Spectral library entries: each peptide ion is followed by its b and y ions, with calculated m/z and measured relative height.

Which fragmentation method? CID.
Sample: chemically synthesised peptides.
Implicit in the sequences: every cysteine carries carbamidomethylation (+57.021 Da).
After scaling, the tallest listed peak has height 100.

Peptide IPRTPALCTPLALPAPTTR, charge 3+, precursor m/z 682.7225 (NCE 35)
(642.357;100) "y6"
(646.363;95) "b12 2+"
(702.905;82) "b13 2+"
(755.441;30) "y7"
(610.845;28) "b11 2+"
(518.811;21) "y10 2+"
(909.497;21) "b8"
(636.383;19) "b6"
(569.335;16) "y11 2+"
(835.477;13) "b16 2+"
(826.478;13) "y8"
(649.350;13) "y12 2+"
(1010.545;12) "b9"
(505.776;12) "b9 2+"
(554.303;11) "b10 2+"
(786.950;11) "b15 2+"
(1036.615;10) "y10"
(886.000;10) "b17 2+"
(474.267;10) "y4"
(749.467;9) "b7"
(939.562;8) "y9"
(789.937;8) "y15 2+"
(840.461;8) "y16 2+"
(545.304;8) "y5"
(565.346;7) "b5"
(470.285;6) "y9 2+"
(455.252;6) "b8 2+"
(936.524;5) "b18 2+"
(321.682;5) "y6 2+"
(468.293;4) "b4"
(1137.663;4) "y11"
(918.512;3) "y17 2+"
(1404.803;3) "b13"
(1107.598;3) "b10"
(276.167;2) "y2"
(211.144;2) "b2"
(283.176;2) "b5 2+"
(375.237;2) "b7 2+"
(378.224;2) "y7 2+"
(377.214;2) "y3"
(367.245;2) "b3"
(1291.719;1) "b12"
(273.156;1) "y5 2+"
(1220.682;1) "b11"
(1572.893;1) "b15"
(1410.777;1) "y13"

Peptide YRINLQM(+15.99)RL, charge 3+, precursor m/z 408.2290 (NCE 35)
(435.238;100) "y3"
(563.297;58) "y4"
(547.299;57) "b4"
(394.724;52) "b6 2+"
(330.695;45) "b5 2+"
(546.293;32) "b8 2+"
(338.694;30) "y5 2+"
(282.152;23) "y4 2+"
(395.716;19) "y6 2+"
(274.153;19) "b4 2+"
(660.383;17) "b5"
(288.203;9) "y2"
(530.308;9) "y8 2+"
(320.172;9) "b2"
(452.258;8) "y7 2+"
(468.242;6) "b7 2+"
(433.256;5) "b3"
(676.381;5) "y5"
(218.123;3) "y3 2+"
(132.102;2) "y1"
(788.441;1) "b6"
(217.132;1) "b3 2+"
(790.424;1) "y6"
(160.589;1) "b2 2+"

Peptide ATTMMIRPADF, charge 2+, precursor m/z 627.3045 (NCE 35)
(805.406;100) "b7"
(449.203;83) "y4"
(605.304;45) "y5"
(718.388;35) "y6"
(849.429;27) "y7"
(649.305;18) "b6"
(536.221;14) "b5"
(544.765;12) "b10 2+"
(980.469;8) "y8"
(1081.517;6) "y9"
(1088.523;6) "b10"
(973.496;5) "b9"
(281.113;4) "y2"
(405.180;3) "b4"
(274.140;1) "b3"
(490.738;1) "y8 2+"
(359.698;1) "y6 2+"
(591.786;1) "y10 2+"
(403.207;1) "b7 2+"
(352.150;1) "y3"
(425.218;1) "y7 2+"
(902.459;1) "b8"
(487.252;1) "b9 2+"
(451.733;1) "b8 2+"
(303.156;1) "y5 2+"
(1182.565;1) "y10"

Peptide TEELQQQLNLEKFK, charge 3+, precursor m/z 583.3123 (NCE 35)
(759.420;100) "y12 2+"
(574.327;22) "y9 2+"
(694.898;17) "y11 2+"
(231.098;9) "b2"
(638.356;9) "y10 2+"
(823.941;6) "y13 2+"
(473.224;3) "b4"
(360.140;3) "b3"
(778.446;3) "y6"
(727.878;2) "b12 2+"
(551.319;2) "y4"
(664.403;2) "y5"
(422.276;1) "y3"
(1019.588;1) "y8"
(891.530;1) "y7"
(389.727;1) "y6 2+"
(446.269;1) "y7 2+"
(294.181;1) "y2"
(276.163;1) "y4 2+"
(601.283;1) "b5"
(729.341;1) "b6"
(801.412;1) "b13 2+"
(211.642;1) "y3 2+"
(970.484;1) "b8"
(332.705;1) "y5 2+"
(857.400;1) "b7"
(1147.647;1) "y9"
(1388.790;1) "y11"
(1326.654;1) "b11"

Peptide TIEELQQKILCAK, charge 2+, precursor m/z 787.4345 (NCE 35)
(680.369;100) "y11 2+"
(988.561;64) "y8"
(1083.604;56) "b9"
(491.265;55) "y4"
(732.444;50) "y6"
(615.847;50) "y10 2+"
(1101.645;48) "y9"
(378.181;48) "y3"
(1196.688;45) "b10"
(860.502;44) "y7"
(604.349;43) "y5"
(1359.730;32) "y11"
(842.425;28) "b7"
(1230.688;26) "y10"
(473.224;24) "b4"
(714.367;22) "b6"
(714.382;22) "b12 2+"
(970.520;20) "b8"
(586.308;18) "b5"
(551.326;16) "y9 2+"
(1356.719;13) "b11"
(1427.756;13) "b12"
(736.911;10) "y12 2+"
(344.182;9) "b3"
(542.306;6) "b9 2+"
(485.764;5) "b8 2+"
(598.848;3) "b10 2+"
(494.784;2) "y8 2+"
(430.755;2) "y7 2+"

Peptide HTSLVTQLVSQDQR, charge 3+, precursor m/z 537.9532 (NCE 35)
(633.295;100) "y5"
(490.282;97) "b9 2+"
(440.748;62) "b8 2+"
(732.363;38) "y6"
(767.405;24) "b7"
(880.489;23) "b8"
(546.263;18) "y4"
(418.204;16) "y3"
(719.370;16) "b13 2+"
(366.685;13) "y6 2+"
(317.151;11) "y5 2+"
(303.178;11) "y2"
(979.557;10) "b9"
(384.206;9) "b7 2+"
(655.341;8) "b12 2+"
(597.828;8) "b11 2+"
(845.448;7) "y7"
(423.227;6) "y7 2+"
(320.177;4) "b6 2+"
(639.346;4) "b6"
(175.119;3) "y1"
(439.230;3) "b4"
(487.257;3) "y8 2+"
(273.635;1) "y4 2+"
(239.114;1) "b2"
(587.315;1) "y10 2+"
(1066.589;1) "b10"
(687.373;1) "y12 2+"
(326.146;1) "b3"
(737.897;1) "y13 2+"
(269.653;1) "b5 2+"
(538.298;1) "b5"
(973.506;1) "y8"
(220.119;1) "b4 2+"
(1074.554;1) "y9"
(1194.648;1) "b11"

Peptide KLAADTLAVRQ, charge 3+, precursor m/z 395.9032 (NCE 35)
(473.283;100) "y4"
(402.246;48) "y3"
(357.213;45) "b7 2+"
(600.335;35) "b6"
(237.145;26) "y4 2+"
(713.419;21) "b7"
(303.178;16) "y2"
(520.317;16) "b10 2+"
(384.261;13) "b4"
(293.687;9) "y5 2+"
(442.266;9) "b9 2+"
(201.627;4) "y3 2+"
(147.076;4) "y1"
(784.456;4) "b8"
(300.671;3) "b6 2+"
(586.367;3) "y5"
(499.287;3) "b5"
(344.211;3) "y6 2+"
(472.762;2) "y9 2+"
(529.304;2) "y10 2+"
(313.223;1) "b3"
(242.186;1) "b2"
(157.115;1) "b3 2+"
(687.415;1) "y6"
(250.147;1) "b5 2+"
(392.732;1) "b8 2+"
(152.092;1) "y2 2+"
(883.525;1) "b9"